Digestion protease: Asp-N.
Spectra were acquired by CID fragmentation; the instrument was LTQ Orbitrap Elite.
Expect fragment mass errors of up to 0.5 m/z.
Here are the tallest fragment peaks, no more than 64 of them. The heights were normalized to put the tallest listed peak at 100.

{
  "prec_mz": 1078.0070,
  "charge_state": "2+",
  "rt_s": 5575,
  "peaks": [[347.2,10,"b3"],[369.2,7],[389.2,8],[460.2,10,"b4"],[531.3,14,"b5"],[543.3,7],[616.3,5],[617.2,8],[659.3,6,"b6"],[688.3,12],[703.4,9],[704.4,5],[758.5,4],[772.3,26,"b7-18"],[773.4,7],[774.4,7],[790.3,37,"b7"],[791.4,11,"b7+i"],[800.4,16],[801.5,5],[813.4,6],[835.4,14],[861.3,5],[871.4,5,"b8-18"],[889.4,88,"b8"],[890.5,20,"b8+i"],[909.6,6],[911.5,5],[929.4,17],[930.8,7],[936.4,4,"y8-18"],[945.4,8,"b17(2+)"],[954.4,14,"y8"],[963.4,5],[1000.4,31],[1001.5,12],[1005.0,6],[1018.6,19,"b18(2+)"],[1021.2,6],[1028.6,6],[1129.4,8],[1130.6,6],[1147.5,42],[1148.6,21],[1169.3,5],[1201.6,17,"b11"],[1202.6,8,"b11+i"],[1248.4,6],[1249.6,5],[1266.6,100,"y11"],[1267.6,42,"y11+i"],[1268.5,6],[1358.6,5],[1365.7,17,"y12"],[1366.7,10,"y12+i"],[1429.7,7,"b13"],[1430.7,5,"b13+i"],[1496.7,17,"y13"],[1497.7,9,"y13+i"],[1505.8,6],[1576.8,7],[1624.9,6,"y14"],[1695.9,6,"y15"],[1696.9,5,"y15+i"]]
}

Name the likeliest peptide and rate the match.
DAC[+57.0215]IAKMVPSKPMC[+57.0215]VEAFT [99%]

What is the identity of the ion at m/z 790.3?
At m/z 790.3: b7, corresponding to the first 7 residues (DACIAKM), charge 1+.

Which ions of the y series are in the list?
y8, y11, y12, y13, y14 and y15.

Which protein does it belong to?
Elongation factor 1-alpha-A (tef101, P0CT53), residues 396 to 414; it is shared, with other genes numbering 1.